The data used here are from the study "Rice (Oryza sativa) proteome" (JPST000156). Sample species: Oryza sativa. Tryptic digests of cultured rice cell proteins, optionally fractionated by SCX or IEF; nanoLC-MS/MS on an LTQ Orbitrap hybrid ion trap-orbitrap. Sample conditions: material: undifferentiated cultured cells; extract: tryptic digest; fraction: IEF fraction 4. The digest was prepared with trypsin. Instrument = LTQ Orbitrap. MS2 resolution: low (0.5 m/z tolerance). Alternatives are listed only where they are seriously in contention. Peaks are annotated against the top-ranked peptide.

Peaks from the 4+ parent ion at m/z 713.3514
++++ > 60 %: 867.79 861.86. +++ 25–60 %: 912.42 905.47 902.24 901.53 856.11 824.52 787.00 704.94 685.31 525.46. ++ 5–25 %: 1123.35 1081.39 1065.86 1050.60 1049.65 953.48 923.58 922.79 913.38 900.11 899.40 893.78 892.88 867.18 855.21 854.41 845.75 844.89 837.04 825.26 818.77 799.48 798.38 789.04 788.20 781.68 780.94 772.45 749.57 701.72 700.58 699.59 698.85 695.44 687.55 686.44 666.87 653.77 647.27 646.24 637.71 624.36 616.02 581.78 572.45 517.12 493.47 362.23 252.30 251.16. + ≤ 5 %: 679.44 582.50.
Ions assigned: {"867.79": "y23³⁺", "912.42": "y8", "704.94": "y19-H2O³⁺", "824.52": "y22³⁺", "905.47": "y24³⁺", "901.53": "b16²⁺", "787.00": "y21³⁺", "685.31": "b18³⁺", "525.46": "y9²⁺", "798.38": "y7", "647.27": "b17³⁺", "780.94": "y14²⁺", "844.89": "b15²⁺", "251.16": "b2", "854.41": "y15²⁺", "913.38": "y8 iso1", "362.23": "b3-H2O", "799.48": "y7 iso1", "624.36": "y5", "616.02": "y16³⁺", "581.78": "y10²⁺", "1049.65": "y9", "572.45": "b10²⁺", "1123.35": "y20²⁺", "493.47": "b4", "666.87": "y12²⁺", "653.77": "y17³⁺"}
ID: HLEIIDGNNHFNNGLLHNSSAYQSR, probability 99%
Mods: none
Theoretical neutral mass: 2849.3594 Da
Mass error: +6.0 ppm
Matched intensity: 56%
Bond coverage: 15 of 24
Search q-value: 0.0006
Organism: Oryza sativa
Order taken from the database: D6-N8, G14-L15, A21-R25